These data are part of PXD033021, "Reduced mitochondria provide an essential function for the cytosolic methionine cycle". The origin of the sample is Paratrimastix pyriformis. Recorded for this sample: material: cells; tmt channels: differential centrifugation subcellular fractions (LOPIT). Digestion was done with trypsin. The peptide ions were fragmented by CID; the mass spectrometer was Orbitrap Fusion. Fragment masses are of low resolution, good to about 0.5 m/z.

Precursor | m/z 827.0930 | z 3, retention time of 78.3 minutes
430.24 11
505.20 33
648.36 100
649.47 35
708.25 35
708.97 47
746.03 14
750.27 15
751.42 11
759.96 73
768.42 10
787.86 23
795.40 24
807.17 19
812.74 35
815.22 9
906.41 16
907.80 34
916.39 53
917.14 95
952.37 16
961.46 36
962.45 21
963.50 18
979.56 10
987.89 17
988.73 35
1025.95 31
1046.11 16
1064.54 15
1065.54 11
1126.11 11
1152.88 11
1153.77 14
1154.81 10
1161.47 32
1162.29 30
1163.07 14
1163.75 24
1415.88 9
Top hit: [TMT6plex]-C[Carbamidomethyl]DSSAGVGTPK[TMT6plex]PTDAFPASR, probability 0.99
Modifications: a TMT 6/10/11-plex tag on the N-terminus, carbamidomethylation on C1 and a TMT 6/10/11-plex tag on K11
Elemental formula: C100[13C]8H173N27[15N]2O35S
Calculated monoisotopic mass: 2478.2579 Da
Intensity explained: 55%
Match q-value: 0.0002
Taxon: Paratrimastix pyriformis
Identified fragments: 648.36 [y6]; 759.96 [b11²⁺]; 916.39 [b14²⁺]; 961.46 [y9]; 708.25 [y11²⁺]; 649.47 [y6 M+1]; 505.20 [b2]; 1161.47 [b10]; 1025.95 [b16²⁺]; 787.86 [y13²⁺]; 962.45 [y9 M+1]; 987.89 [y18²⁺]; 906.41 [b7]; 952.37 [b15²⁺]; 750.27 [b5]; 1064.54 [b9]; 1152.88 [b19²⁺]; 1065.54 [b9 M+1]; 430.24 [y4]; 1415.88 [y11]